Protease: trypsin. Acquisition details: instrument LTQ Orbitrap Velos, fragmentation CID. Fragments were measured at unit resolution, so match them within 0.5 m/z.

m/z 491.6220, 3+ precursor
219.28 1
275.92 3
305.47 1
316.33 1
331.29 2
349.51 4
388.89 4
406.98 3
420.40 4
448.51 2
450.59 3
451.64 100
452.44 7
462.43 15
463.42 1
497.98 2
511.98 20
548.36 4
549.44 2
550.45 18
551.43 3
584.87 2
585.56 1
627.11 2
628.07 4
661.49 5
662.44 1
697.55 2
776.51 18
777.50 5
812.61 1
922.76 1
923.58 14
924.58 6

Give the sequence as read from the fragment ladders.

The uncharged mass of the precursor at m/z 491.6220 (3+) is 1471.844 Da.

From the C-terminus, the y series, with water plus one proton (19.018) as its origin:
y1 451.64: +432.62 = K(+304.21)
y2 550.45: +98.81 = V
y3 697.55: +147.10 = F
y4 812.61: +115.06 = D
From the last y ion up to MH+: 660.24 = an unassigned stretch

The b series goes from the N-terminus, and its starting value is a proton (1.007):
b1 420.40: +419.39 = D with the terminal +304.21
b? 548.36: +127.96 = a gap consistent with Q, or A + G
b? 661.49: +113.13 = L/I
b? 776.51: +115.02 = D
b? 923.58: +147.07 = F
From the end of the b ladder to the whole peptide (MH+, less water): 531.26 = a gap consistent with K(+304.21) + V

Together the steps give [iTRAQ8plex]-D[gap 127.96]LDFVK[iTRAQ8plex], with each open stretch written as its mass. Any L could be I.

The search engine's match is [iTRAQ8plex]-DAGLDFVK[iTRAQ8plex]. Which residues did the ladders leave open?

The gap of 127.96 is AG, calculated 128.059.
Total: 1471.850 Da calculated, 1471.844 Da from the precursor.

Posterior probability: 0.90
Competing matches: [iTRAQ8plex]-DLENFVK[iTRAQ8plex] [0.05]
Peaks accounted for, taking the likeliest candidate: 451.64 = y1+ +K[iTRAQ8plex] | 550.45 = y2+ +V | 275.92 = y2++ | 697.55 = y3+ +F | 349.51 = y3++ | 812.61 = y4+ +D | 406.98 = y4++ | 420.40 = b1+ +[iTRAQ8plex]-D | 548.36 = b3+ +AG | 661.49 = b4+ +L | 776.51 = b5+ +D | 388.89 = b5++ | 923.58 = b6+ +F | 462.43 = b6++ | 511.98 = b7++ +V | 452.44 = y1+ M+1 | 549.44 = b3+ M+1 | 551.43 = y2+ M+1 | 662.44 = b4+ M+1 | 777.50 = b5+ M+1 | 924.58 = b6+ M+1